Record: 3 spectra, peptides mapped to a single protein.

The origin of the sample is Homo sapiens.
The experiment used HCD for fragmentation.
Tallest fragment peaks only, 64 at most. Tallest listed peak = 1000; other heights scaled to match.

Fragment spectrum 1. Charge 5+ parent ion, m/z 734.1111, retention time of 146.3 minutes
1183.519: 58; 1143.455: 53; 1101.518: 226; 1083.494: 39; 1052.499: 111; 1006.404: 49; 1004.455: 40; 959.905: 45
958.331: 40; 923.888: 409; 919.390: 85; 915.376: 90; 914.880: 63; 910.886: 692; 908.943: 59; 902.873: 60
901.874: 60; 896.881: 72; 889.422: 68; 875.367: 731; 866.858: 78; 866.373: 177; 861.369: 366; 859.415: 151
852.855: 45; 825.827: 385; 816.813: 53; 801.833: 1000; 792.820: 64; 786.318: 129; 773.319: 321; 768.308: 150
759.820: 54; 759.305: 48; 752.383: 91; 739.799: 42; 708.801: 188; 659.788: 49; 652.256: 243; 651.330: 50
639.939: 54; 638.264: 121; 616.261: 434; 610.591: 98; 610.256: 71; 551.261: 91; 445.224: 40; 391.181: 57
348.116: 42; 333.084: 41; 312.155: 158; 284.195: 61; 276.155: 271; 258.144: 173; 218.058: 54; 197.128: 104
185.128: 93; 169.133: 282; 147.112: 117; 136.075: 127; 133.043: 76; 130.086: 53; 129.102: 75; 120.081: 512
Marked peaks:
147.112,y1
276.155,y2
391.181,y3
651.330,y5
752.383,y6
445.224,y7^2
1101.518,y9
551.261,y9^2
659.788,y11^2
739.799,y12^2
768.308,y13^2
825.827,y14^2
923.888,y16^2
616.261,y16^3
919.390,b8
652.256,b11^2
708.801,b12^2
773.319,b13^2
801.833,b14^2
875.367,b15^2
910.886,b16^2
639.939,b17^3
129.102,y1-H2O
130.086,y1-NH3
258.144,y2-H2O
759.305,y13-H2O^2
914.880,y16-H2O^2
915.376,y16-NH3^2
792.820,b14-H2O^2
866.858,b15-NH3^2
901.874,b16-H2O^2
133.043,a1
169.133,internal PV-CO
197.128,internal PV
218.058,internal GC[+57.0215]
312.155,internal PVD
333.084,internal DGC[+57.0215]
120.081,F immonium
Likeliest peptide: C[+57.0215]RSLSEADSHC[+57.0215]LEGFAPVDGC[+57.0215]GC[+57.0215]PDHTFLDEK
Est. probability: 0.99

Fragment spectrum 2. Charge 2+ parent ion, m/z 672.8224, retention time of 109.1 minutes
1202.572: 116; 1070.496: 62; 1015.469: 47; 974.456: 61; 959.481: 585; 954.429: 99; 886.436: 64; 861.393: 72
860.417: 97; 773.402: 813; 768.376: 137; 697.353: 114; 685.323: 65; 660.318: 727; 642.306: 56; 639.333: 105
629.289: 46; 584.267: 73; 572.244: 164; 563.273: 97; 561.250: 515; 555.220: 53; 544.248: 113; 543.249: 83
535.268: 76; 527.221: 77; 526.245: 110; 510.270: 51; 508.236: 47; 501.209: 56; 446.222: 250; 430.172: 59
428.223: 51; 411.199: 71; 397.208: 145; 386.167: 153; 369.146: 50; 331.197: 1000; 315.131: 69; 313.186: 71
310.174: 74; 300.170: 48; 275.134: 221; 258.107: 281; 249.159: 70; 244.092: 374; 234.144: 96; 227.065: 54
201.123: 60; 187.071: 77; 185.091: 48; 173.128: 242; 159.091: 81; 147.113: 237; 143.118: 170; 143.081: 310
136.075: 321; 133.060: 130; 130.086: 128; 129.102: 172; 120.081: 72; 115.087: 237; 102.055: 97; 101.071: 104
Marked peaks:
147.113,y1
234.144,y2
331.197,y3
446.222,y4
561.250,y5
660.318,y6
773.402,y7
959.481,y8
1202.572,y10
143.081,b2
258.107,b3
386.167,b4
572.244,b5
685.323,b6
129.102,y1-H2O
130.086,y1-NH3
313.186,y3-H2O
642.306,y6-H2O
535.268,y9-H2O^2
555.220,b5-NH3
115.087,a2
544.248,a5
185.091,internal PS
187.071,internal AD
244.092,internal DQ
300.170,internal WL
315.131,internal ADQ
430.172,internal DQW
501.209,internal ADQW
101.071,Q immonium
159.091,W immonium
Likeliest peptide: AADQWLVN[+0.9840]DPSK
Est. probability: 0.99

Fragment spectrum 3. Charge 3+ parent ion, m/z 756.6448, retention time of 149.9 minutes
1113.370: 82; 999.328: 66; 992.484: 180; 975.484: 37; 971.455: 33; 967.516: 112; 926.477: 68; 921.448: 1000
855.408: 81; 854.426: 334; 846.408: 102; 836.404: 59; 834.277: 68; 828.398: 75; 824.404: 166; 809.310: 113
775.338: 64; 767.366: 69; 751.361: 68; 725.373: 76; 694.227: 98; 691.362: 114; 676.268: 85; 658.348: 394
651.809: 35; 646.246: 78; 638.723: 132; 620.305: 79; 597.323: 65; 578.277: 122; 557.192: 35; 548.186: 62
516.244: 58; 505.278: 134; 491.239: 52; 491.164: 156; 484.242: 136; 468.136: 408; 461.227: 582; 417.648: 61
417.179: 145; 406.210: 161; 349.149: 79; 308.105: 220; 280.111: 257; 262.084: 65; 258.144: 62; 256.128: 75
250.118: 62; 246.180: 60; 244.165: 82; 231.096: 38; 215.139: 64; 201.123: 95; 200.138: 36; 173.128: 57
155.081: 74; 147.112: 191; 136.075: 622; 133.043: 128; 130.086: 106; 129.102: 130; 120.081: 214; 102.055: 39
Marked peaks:
147.112,y1
246.180,y2
406.210,y3
505.278,y4
620.305,y5
767.366,y6
921.448,y8
461.227,y8^2
992.484,y9
578.277,y10^2
308.105,b2
468.136,b3
694.227,b5
999.328,b8
1113.370,b9
129.102,y1-H2O
130.086,y1-NH3
133.043,a1
280.111,a2
155.081,internal PG
262.084,internal M[+15.9949]N
349.149,internal NYA
516.244,internal PGFDV
646.246,internal PEGTM[+15.9949]N
676.268,internal PGFDVC[+57.0215]
102.055,E immonium
120.081,F immonium
136.075,Y immonium
Likeliest peptide: C[+57.0215]FC[+57.0215]PEGTM[+15.9949]NYAPGFDVC[+57.0215]VK
Est. probability: 0.99

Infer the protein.
Mucin-2 (MUC2, Q02817).